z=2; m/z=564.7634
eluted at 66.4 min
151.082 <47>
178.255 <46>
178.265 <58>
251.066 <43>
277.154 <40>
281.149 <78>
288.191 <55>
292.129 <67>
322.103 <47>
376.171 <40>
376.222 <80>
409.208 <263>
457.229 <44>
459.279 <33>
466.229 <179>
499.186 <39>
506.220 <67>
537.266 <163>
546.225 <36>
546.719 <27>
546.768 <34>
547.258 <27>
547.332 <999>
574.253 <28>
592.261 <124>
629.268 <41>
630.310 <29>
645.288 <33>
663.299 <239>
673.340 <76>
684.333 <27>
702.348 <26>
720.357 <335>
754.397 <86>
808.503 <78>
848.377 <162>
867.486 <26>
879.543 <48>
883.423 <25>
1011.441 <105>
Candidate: EVTDFAGQYV [99%]
Modifications: none | Monoisotopic mass: 1127.5135 Da | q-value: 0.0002 | Precursor neutral mass: 1127.512 Da | Residues the ladder does not order: E1-D4
Fragment annotation: y3 at 409.208, b6 at 663.299, y4 at 466.229, y5 at 537.266, b8 at 848.377, b5 at 592.261, b9 at 1011.441, y2 at 281.149, b6-H2O at 645.288, b5-H2O at 574.253, y6 at 684.333

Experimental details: Derived from Homo sapiens. Recorded for this sample: material: brain tumor tissue; clinical group: medulloblastoma; extract: HLA class I immunoprecipitation (W6/32). Digestion: none; peptides measured without protease treatment. Fragmentation: CID; instrument: Orbitrap Fusion Lumos.